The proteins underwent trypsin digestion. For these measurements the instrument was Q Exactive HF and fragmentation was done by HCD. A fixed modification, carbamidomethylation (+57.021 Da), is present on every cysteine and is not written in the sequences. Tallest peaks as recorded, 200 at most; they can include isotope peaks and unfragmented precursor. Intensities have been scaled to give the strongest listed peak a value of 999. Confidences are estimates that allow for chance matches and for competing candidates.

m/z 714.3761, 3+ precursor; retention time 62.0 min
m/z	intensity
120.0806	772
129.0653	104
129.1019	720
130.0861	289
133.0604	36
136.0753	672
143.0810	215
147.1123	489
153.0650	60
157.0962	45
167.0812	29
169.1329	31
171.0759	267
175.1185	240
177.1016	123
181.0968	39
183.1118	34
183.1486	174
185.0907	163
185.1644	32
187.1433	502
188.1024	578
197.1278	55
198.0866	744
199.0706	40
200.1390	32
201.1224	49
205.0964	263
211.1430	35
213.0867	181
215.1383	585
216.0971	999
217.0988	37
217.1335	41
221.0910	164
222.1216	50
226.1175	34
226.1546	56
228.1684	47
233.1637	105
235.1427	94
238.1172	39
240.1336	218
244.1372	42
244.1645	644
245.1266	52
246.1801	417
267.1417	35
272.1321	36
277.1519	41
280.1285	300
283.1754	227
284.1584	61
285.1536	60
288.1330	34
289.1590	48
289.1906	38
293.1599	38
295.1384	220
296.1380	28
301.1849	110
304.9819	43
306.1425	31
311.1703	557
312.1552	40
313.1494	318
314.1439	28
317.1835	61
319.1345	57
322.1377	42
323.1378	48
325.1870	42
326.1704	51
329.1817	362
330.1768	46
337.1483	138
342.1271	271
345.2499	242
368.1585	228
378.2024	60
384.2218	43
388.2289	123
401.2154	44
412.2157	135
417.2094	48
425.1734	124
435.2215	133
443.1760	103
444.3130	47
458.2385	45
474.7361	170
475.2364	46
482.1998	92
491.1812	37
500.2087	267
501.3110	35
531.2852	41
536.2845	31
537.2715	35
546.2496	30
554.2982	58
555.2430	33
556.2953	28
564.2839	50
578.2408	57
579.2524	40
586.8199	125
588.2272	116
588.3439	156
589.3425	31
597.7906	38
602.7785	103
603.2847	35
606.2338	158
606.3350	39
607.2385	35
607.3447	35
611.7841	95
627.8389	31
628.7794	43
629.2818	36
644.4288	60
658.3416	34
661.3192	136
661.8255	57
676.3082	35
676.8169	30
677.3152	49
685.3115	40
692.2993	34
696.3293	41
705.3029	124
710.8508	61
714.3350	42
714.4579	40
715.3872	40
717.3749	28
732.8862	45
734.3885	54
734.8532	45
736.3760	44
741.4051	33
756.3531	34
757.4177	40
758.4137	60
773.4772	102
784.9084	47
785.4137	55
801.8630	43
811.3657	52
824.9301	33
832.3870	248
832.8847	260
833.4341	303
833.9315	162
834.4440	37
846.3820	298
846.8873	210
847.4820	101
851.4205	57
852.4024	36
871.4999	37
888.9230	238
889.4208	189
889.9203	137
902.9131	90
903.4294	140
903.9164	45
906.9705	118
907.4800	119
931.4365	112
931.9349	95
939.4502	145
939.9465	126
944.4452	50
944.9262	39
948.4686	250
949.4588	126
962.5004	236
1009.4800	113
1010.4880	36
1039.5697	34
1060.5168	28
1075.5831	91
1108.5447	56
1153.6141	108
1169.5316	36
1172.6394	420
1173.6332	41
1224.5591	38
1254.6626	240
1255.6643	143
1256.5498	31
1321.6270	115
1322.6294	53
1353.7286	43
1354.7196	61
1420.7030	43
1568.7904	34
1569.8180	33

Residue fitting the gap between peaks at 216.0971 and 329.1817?
Delta = 113.0846; match: leucine or isoleucine (L/I) (residue mass 113.0841).

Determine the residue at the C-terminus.
K, that is, lysine.

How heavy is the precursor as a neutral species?
It is 2140.106 Da, since (m/z − 1.00728) × 3 gives that value.

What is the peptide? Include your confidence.
NTIFPSQVTNEHESLVVVK
Certainty: secure

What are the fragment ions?
216.10 b2, 120.08 immonium F, 198.09 b2-H2O, 129.10 y1-H2O, 188.10 a2, 311.17 b3-H2O, 147.11 y1, 246.18 y2, 329.18 b3, 313.15 int. PSQ, 833.43 y15²⁺, 130.09 y1-NH3, 948.47 b17²⁺, 345.25 y3, 1254.66 y11, 295.14 int. PSQ-H2O, 833.93 y15²⁺+i, 939.45 b17-H2O²⁺, 1255.66 y11+i, 412.22 int. PSQV, 939.95 b17-H2O²⁺+i, 907.48 y16²⁺+i, 906.97 y16²⁺, 301.18 a3, 1153.61 y10, 773.48 y7, 482.20 int. TNEH, 644.43 y6, 785.41 y14²⁺+i, 784.91 y14²⁺, 228.17 y2-H2O, 444.31 y4, 458.24 b4-H2O, 732.89 y13-NH3²⁺, 1353.73 y12, 199.07 b2-NH3, 312.16 b3-NH3, 217.10 b2+i, 676.31 b12-NH3²⁺, 1039.57 y9, 1568.79 y14, 824.93 y15-NH3²⁺, 741.41 y13²⁺, 627.84 y11²⁺

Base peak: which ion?
m/z 216.0971 represents b2, namely the first 2 residues (NT), charge 1+.

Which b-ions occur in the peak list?
b2, b3 and b17.

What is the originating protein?
HORMA domain-containing protein 2 (Hormad2, Q5SQP1), residues 18 to 36.